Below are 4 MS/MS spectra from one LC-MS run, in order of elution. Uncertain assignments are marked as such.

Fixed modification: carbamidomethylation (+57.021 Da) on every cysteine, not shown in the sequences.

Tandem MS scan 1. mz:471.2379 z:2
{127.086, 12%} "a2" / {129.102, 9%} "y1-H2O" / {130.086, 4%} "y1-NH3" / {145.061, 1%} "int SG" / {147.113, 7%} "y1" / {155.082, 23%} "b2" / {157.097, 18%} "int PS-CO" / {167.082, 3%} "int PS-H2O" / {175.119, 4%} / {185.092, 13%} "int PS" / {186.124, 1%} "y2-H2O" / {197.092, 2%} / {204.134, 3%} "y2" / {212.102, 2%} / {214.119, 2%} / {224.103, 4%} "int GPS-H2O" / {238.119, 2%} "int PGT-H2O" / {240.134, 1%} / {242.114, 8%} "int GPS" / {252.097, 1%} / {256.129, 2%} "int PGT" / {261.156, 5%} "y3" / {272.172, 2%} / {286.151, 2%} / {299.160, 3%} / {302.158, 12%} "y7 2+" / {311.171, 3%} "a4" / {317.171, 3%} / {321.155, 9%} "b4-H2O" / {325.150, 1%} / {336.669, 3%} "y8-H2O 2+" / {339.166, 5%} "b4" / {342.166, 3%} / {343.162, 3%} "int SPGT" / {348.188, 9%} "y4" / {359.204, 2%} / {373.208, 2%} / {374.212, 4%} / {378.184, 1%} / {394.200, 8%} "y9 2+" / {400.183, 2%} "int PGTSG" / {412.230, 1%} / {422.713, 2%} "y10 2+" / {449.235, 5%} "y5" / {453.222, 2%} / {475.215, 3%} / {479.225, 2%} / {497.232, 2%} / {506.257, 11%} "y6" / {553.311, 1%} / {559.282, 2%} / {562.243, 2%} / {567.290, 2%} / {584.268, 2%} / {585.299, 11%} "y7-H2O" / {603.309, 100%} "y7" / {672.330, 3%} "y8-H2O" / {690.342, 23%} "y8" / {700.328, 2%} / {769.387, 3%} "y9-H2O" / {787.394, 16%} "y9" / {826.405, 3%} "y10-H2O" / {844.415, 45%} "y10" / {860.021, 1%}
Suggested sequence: PGPSPGTSGGK, confident, 99%
Calculated mass: 940.4614 Da

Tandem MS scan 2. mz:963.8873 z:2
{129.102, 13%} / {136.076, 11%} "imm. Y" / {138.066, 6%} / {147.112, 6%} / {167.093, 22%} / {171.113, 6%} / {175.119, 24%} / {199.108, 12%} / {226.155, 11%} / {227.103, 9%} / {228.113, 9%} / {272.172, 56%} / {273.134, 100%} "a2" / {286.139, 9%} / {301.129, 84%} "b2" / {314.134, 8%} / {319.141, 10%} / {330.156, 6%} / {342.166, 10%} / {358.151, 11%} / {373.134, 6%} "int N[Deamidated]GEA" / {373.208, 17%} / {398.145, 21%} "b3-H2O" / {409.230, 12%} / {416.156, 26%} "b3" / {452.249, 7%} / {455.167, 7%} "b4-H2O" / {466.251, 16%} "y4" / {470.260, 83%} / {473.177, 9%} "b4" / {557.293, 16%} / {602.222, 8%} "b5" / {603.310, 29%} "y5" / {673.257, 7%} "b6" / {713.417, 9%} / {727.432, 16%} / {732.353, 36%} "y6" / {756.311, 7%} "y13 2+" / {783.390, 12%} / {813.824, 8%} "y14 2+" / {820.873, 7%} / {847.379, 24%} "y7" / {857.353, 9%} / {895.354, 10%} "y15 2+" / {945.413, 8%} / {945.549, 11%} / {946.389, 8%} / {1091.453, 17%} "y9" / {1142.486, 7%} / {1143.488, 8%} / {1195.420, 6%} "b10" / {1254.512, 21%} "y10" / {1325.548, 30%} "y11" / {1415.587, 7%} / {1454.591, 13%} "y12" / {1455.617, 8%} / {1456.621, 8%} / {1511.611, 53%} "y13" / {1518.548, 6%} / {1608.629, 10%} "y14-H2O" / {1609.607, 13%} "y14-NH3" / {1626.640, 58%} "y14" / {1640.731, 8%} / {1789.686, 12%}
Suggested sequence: HYN[Deamidated]GEAYEDDEHHPRG, confident, 99%
Calculated mass: 1925.7565 Da

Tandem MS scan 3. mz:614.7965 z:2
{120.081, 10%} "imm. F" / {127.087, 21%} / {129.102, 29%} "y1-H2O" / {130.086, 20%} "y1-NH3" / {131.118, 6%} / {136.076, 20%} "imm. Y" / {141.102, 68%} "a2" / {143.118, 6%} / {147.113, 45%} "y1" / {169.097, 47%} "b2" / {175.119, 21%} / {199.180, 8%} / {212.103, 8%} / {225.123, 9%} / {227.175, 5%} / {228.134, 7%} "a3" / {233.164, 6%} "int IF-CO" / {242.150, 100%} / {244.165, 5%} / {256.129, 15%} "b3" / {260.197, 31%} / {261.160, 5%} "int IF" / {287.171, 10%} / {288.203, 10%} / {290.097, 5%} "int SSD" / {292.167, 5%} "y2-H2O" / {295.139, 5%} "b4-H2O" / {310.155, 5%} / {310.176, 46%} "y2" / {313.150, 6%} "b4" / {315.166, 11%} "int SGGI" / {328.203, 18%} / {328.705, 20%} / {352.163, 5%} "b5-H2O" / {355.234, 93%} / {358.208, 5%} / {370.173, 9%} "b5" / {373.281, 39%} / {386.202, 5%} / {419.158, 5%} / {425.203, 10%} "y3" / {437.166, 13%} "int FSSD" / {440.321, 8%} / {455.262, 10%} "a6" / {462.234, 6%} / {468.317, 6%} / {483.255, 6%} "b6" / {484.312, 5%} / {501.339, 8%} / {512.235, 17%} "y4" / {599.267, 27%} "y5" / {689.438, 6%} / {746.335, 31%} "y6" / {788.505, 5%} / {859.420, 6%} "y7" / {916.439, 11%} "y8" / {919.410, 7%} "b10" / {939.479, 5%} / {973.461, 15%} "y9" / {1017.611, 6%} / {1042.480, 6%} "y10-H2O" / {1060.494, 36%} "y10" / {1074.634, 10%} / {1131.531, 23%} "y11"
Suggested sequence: PASGGIFSSDYK, confident, 99%
Calculated mass: 1227.5772 Da

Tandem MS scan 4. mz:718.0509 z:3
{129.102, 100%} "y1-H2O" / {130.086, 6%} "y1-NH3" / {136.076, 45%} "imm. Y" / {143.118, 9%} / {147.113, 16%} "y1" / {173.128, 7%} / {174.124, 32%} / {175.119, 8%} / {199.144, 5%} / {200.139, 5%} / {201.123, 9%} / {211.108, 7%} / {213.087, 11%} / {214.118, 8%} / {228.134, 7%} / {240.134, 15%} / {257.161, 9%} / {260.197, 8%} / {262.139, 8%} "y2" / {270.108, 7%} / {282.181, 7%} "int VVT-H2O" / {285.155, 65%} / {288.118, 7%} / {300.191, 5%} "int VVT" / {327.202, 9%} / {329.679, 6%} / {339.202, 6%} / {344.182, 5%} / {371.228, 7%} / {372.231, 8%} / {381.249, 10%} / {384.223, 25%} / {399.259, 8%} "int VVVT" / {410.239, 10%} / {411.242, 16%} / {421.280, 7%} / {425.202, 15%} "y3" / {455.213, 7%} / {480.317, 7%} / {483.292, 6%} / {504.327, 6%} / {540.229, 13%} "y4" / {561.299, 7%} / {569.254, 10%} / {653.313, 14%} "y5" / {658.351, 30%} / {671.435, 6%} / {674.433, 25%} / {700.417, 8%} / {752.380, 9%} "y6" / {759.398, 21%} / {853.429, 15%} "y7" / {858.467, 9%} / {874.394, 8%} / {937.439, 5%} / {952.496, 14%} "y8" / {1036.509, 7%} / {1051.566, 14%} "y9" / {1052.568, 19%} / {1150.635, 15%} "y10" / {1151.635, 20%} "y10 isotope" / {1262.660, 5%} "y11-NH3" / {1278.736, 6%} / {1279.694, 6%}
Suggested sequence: FEQIQKVQ[Deamidated]VVVTVLDYDK, doubtful, 35%; FEQIQ[Deamidated]KVQVVVTVLDYDK, doubtful, 25%; FEQ[Deamidated]IQKVQVVVTVLDYDK, doubtful, 15%; FEQIQKVQVVVTVLDYDK at M+1, doubtful, 15%

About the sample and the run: The sample material stems from Homo sapiens. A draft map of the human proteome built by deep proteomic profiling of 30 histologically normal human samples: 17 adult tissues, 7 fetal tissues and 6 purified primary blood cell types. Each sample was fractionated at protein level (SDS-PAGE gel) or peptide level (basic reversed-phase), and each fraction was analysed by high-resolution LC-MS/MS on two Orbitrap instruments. Conditions of this sample: clinical group: histologically normal; time: fetal; material: brain; extract: basic reversed-phase peptide fractionation; method: basic reversed-phase fractionation, LTQ Orbitrap Elite; fraction: 21. The fragments were produced by HCD.